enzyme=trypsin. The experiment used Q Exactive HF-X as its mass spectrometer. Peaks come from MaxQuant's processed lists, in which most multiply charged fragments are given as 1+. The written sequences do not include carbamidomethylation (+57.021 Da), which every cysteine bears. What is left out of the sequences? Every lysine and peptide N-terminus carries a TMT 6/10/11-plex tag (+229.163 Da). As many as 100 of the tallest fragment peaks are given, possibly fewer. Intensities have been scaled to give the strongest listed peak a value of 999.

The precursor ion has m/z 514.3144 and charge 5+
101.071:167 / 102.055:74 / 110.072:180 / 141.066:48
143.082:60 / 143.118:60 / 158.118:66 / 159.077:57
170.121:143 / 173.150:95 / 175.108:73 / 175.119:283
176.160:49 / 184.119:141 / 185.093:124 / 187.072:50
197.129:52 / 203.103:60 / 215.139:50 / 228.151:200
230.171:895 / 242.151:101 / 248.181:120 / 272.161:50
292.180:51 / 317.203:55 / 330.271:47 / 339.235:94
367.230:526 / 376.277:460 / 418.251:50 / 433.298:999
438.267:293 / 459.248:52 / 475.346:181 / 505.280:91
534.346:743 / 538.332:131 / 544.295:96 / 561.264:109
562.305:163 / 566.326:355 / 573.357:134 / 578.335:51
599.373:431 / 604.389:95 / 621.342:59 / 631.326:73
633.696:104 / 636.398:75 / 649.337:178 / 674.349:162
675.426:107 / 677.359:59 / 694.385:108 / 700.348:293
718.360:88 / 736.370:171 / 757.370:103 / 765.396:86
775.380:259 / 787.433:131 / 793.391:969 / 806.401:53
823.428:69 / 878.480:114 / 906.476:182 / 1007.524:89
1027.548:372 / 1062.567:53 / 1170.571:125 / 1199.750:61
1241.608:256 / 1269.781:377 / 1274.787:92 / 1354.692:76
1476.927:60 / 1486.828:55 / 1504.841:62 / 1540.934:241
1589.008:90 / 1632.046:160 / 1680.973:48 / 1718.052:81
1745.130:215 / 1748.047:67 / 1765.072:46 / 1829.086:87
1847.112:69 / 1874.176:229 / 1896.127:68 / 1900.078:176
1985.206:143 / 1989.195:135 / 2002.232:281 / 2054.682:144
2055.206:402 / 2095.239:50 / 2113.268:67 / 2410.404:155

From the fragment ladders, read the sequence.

Precursor neutral mass is 2566.536 Da (m/z 514.3144, charge state 5+).

The y series is read from the C-terminus and starts from water plus a proton (19.018):
y1 376.277: +357.259 = K(+229.16)
y2 475.346: +99.069 = V
y3 604.389: +129.043 = E
y4 675.426: +71.037 = A
y ion 1274.787: +599.361 = a gap that this step does not resolve
y ion 1632.046: +357.259 = K(+229.16)
y ion 1745.130: +113.084 = L/I
y ion 1874.176: +129.046 = E
y ion 2002.232: +128.056 = Q
MH+ exceeds the last y ion by 565.31, corresponding to a gap that this step does not resolve

b series read N-terminus first; origin at a proton (1.007):
b1 367.230: +366.223 = H with the terminal +229.16
b2 438.267: +71.037 = A
b3 566.326: +128.059 = Q
b4 694.385: +128.059 = Q
b5 823.428: +129.043 = E
b ion 1765.072: +941.644 = a gap that this step does not resolve

Given the precursor mass, the b ion at 1765.072 and the y ion at 1274.787 break bonds that are 471.31 apart: a gap that fits K(+229.16) + N (order open)
Given the precursor mass, the b ion at 1765.072 and the y ion at 675.426 break bonds that are 128.05 apart: Q

Reading, N- to C-terminus: HAQQELK[471.31]QAEVK (unresolved stretches are given as masses). Read L as L or I.

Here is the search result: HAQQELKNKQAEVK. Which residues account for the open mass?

471.31 = NK(tmt) (calculated 471.301)
Its calculated mass is 2566.537 Da, and the precursor gives 2566.536.

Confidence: confident
Peak assignments: {"101.07": "imm. Q", "102.06": "imm. E", "110.07": "imm. H", "184.12": "b1^2+", "230.17": "cleaved tag", "339.24": "a1", "367.23": "b1", "376.28": "y1", "438.27": "b2", "475.35": "y2", "538.33": "a3", "566.33": "b3", "604.39": "y3", "675.43": "y4", "677.36": "b4-NH3", "694.39": "b4", "806.40": "b5-NH3", "823.43": "b5", "1274.79": "y7", "1632.05": "y8", "1745.13": "y9", "1748.05": "b9-NH3", "1765.07": "b9", "1874.18": "y10", "1985.21": "y11-NH3", "2002.23": "y11", "2113.27": "y12-NH3"}